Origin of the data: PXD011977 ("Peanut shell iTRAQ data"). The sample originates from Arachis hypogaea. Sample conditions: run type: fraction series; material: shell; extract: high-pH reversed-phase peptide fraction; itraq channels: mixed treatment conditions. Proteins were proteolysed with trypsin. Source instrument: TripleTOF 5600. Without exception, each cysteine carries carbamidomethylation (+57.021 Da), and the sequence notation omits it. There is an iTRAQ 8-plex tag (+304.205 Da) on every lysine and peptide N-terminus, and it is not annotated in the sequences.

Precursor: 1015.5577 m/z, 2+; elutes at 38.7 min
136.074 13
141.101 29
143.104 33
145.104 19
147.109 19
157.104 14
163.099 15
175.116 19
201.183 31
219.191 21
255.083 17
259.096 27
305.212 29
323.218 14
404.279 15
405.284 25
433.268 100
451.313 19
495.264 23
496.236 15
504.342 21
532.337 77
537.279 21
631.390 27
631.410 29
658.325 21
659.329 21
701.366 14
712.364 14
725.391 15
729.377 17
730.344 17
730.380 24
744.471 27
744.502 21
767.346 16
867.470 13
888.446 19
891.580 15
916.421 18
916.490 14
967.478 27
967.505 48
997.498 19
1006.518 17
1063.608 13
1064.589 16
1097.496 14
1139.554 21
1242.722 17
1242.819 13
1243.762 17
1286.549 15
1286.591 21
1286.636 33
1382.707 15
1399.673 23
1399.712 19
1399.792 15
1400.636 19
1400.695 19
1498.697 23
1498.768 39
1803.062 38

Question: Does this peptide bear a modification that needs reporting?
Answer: Nope.

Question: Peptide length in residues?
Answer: 15 residues in total.

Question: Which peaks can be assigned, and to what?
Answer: 175.116 y1, 305.212 whole tag, 405.284 a1, 433.268 b1, 504.342 a2, 532.337 b2, 537.279 y4, 631.410 b3, 744.502 b4, 967.478 y8, 1063.608 b7, 1139.554 y10, 1286.591 y11, 1399.673 y12, 1498.768 y13

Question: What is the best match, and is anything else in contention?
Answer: QVVLFGDSITEQSFR (secure, 99%)

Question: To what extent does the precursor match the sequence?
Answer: From the calculated m/z, 1015.5466, an error of +10.9 ppm follows.

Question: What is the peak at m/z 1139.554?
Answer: The peak at m/z 1139.554 is the ion y10, which here means the last 10 residues (GDSITEQSFR), charge 1+.

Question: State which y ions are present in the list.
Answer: y1, y4, y8, y10, y11, y12 and y13.